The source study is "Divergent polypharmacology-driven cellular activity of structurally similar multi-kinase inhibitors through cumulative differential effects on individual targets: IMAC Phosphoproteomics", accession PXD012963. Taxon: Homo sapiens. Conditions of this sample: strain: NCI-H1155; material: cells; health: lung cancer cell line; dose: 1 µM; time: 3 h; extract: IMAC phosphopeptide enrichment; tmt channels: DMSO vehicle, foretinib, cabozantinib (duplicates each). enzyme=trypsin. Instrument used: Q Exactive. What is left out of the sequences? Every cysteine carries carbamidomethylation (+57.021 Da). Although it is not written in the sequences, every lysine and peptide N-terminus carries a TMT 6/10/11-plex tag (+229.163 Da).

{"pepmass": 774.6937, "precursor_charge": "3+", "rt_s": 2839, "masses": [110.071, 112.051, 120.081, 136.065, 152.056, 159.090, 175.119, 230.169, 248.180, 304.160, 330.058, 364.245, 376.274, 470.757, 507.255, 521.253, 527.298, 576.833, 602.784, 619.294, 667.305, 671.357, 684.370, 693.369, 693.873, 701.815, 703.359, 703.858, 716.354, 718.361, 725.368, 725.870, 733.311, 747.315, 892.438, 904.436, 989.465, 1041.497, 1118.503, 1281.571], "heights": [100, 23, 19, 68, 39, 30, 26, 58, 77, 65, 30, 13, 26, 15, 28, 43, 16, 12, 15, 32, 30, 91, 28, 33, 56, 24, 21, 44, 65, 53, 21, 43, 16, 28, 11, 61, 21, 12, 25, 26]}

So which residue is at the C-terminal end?
Arginine, R.

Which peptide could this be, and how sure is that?
MEEVWHYECIPSIDER
Reliability: confident, 99%

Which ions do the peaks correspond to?
H immonium 110.071, W immonium 159.090, y1 175.119, cleaved tag 230.169, y2 304.160, b6++ 521.253, b7++ 602.784, b3 619.294, b8++ 667.305, y6 716.354, b4 718.361, b9++ 747.315, b5 904.436, y8 989.465, b6 1041.497, y9 1118.503, y10 1281.571

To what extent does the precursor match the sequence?
Theory gives m/z 774.6959; the error is then -2.9 ppm.